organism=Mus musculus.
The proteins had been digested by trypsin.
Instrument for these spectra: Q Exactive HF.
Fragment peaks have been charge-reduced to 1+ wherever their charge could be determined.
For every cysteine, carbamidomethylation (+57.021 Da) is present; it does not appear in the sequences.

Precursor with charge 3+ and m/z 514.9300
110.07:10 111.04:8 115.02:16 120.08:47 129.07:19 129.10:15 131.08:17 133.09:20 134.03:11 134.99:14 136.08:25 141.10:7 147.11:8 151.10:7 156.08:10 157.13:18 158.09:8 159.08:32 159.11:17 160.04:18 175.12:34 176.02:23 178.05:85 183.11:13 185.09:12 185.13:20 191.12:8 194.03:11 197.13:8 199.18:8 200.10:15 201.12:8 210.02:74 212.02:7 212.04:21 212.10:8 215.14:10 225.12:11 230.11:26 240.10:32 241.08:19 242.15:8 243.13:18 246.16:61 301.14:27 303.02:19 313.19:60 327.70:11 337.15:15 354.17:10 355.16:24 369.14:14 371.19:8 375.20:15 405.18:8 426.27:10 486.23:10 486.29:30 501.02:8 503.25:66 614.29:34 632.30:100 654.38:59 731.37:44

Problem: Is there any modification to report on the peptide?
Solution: Modifications to report: none.

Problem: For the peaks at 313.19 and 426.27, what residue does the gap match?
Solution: The step is 113.08; leucine or isoleucine (L/I) has residue mass 113.08 and matches it.

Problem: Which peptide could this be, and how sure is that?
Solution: IAQLEEQVEQEAR 0.99

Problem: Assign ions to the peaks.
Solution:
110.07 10 n/a
111.04 8 n/a
115.02 16 n/a
120.08 47 n/a
129.07 19 n/a
129.10 15 n/a
131.08 17 n/a
133.09 20 n/a
134.03 11 n/a
134.99 14 n/a
136.08 25 n/a
141.10 7 n/a
147.11 8 n/a
151.10 7 n/a
156.08 10 n/a
157.13 18 a2
158.09 8 y1-NH3
159.08 32 n/a
159.11 17 n/a
160.04 18 n/a
175.12 34 y1
176.02 23 n/a
178.05 85 n/a
183.11 13 n/a
185.09 12 n/a
185.13 20 b2
191.12 8 n/a
194.03 11 n/a
197.13 8 n/a
199.18 8 n/a
200.10 15 n/a
201.12 8 n/a
210.02 74 n/a
212.02 7 n/a
212.04 21 n/a
212.10 8 n/a
215.14 10 n/a
225.12 11 n/a
230.11 26 n/a
240.10 32 n/a
241.08 19 n/a
242.15 8 n/a
243.13 18 n/a
246.16 61 y2
301.14 27 n/a
303.02 19 n/a
313.19 60 b3
327.70 11 n/a
337.15 15 n/a
354.17 10 n/a
355.16 24 n/a
369.14 14 n/a
371.19 8 internal QLE
375.20 15 y3
405.18 8 n/a
426.27 10 b4
486.23 10 y4-NH3
486.29 30 n/a
501.02 8 n/a
503.25 66 y4
614.29 34 y5-H2O
632.30 100 y5
654.38 59 n/a
731.37 44 y6

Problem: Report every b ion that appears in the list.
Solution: b2, b3 and b4.